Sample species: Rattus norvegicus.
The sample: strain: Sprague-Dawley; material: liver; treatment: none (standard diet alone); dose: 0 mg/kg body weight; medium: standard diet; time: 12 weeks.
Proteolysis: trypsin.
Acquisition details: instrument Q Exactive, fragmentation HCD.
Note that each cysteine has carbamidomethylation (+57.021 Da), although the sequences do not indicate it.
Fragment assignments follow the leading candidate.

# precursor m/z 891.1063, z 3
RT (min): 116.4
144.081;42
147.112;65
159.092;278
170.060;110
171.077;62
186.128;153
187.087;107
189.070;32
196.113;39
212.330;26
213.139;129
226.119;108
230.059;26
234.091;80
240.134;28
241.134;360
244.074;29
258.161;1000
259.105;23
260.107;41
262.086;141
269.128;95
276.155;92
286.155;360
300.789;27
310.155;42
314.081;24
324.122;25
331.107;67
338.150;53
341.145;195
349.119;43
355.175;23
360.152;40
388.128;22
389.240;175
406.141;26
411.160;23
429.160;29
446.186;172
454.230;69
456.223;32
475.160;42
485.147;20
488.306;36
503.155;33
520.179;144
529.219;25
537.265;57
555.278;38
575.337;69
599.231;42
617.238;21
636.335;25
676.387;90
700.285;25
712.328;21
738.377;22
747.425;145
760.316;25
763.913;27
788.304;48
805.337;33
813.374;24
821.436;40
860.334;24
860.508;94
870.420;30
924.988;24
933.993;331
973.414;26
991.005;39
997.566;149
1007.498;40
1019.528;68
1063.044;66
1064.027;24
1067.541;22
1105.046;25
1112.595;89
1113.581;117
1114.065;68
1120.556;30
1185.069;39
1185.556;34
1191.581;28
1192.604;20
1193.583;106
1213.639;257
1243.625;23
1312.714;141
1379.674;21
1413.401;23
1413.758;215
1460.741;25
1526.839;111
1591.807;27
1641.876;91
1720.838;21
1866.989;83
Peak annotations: {"y1 +K": 147.11, "y2 +E": 276.16, "y3 +L": 389.24, "y4 +V": 488.31, "y5 +S": 575.34, "y6 +T": 676.39, "y7 +A": 747.43, "y8 +L": 860.51, "y9 +H": 997.57, "y10 +D": 1112.60, "y11 +T": 1213.64, "y12 +V": 1312.71, "y13 +T": 1413.76, "y14 +L": 1526.84, "y15 +D": 1641.88, "y15(2+)": 821.44, "y17 +PQ": 1866.99, "y17(2+)": 933.99, "y18(2+) +N": 991.01, "y19(2+) +G": 1019.53, "y20(2+) +S": 1063.04, "y22(2+) +CT": 1193.58, "b2 +WV": 286.16, "b3 +C": 446.19, "b7": 805.34, "y17-18(2+)": 924.99, "y21-17(2+)": 1105.05, "y22-17(2+)": 1185.07, "b4-18": 529.22, "b7-17": 788.30, "a2": 258.16, "PQ internal": 226.12, "CT-28 internal": 234.09, "CT-18 internal": 244.07, "SGN internal": 259.11, "VC internal": 260.11, "CT internal": 262.09, "CTS-18 internal": 331.11, "PQD internal": 341.15, "CTS internal": 349.12, "TSGN internal": 360.15, "CTSG internal": 406.14, "PQDL internal": 454.23, "PQDLT internal": 555.28, "imm W": 159.09}
ID: WVCTSGNPQDLTVTDHLATSVLEK
Reliability: near certain
Modified residues: only the fixed ones; Bond coverage: 21 of 23; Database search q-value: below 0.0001; Source protein: Urocanate hydratase (Uroc1, D3ZIC2); Protein's organism: Rattus norvegicus; Precursor neutral mass: 2670.297 Da